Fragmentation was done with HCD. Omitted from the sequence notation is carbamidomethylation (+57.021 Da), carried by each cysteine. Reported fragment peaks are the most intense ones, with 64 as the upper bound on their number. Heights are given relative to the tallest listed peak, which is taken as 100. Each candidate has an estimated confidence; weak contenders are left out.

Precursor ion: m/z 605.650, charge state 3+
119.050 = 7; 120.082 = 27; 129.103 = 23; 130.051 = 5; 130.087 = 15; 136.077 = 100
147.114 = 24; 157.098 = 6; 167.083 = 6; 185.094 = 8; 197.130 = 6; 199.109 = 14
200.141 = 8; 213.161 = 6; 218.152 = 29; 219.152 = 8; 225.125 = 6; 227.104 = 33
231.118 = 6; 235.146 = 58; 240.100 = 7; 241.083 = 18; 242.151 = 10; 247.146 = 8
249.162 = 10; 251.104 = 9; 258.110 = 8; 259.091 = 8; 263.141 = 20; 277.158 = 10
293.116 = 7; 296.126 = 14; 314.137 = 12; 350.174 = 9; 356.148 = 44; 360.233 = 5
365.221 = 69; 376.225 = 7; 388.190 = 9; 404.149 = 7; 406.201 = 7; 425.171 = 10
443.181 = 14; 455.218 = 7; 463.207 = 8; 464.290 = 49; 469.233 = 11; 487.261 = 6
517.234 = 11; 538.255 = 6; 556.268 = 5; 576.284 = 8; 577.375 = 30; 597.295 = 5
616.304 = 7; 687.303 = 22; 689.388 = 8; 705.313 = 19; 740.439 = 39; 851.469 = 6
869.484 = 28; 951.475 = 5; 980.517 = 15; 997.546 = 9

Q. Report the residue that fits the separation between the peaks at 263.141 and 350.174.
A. A difference of 87.033 is observed; it matches serine (S), residue mass 87.032.

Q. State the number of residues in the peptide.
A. The peptide has 15 residues.

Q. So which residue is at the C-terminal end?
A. Lysine, symbol K.

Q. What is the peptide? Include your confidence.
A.
* VYSPEELQEYLVFAK (confident, 99%)

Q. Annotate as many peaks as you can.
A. 120.082 -> imm. F, 129.103 -> y(1)-H2O, 130.087 -> y(1)-NH3, 136.077 -> imm. Y, 147.114 -> y(1), 157.098 -> int(SP-CO), 167.083 -> int(SP-H2O), 185.094 -> int(SP), 199.109 -> int(PE-CO), 200.141 -> y(2)-H2O, 213.161 -> int(LV), 218.152 -> y(2), 219.152 -> int(VF-CO), 227.104 -> int(PE), 235.146 -> a(2), 240.100 -> int(QE-H2O), 242.151 -> int(LQ), 247.146 -> int(VF), 249.162 -> int(YL-CO), 251.104 -> int(YS), 258.110 -> int(QE), 263.141 -> b(2), 277.158 -> int(YL), 293.116 -> int(EY), 296.126 -> int(SPE-H2O), 314.137 -> int(SPE), 350.174 -> b(3), 356.148 -> int(PEE), 360.233 -> int(LVF), 365.221 -> y(3), 376.225 -> int(YLV), 388.190 -> int(EYL-H2O), 406.201 -> int(EYL), 443.181 -> int(SPEE), 464.290 -> y(4), 469.233 -> int(PEEL), 577.375 -> y(5), 597.295 -> int(PEELQ), 687.303 -> b(6)-H2O, 705.313 -> b(6), 740.439 -> y(6), 851.469 -> y(7)-H2O, 869.484 -> y(7), 980.517 -> y(8)-NH3, 997.546 -> y(8)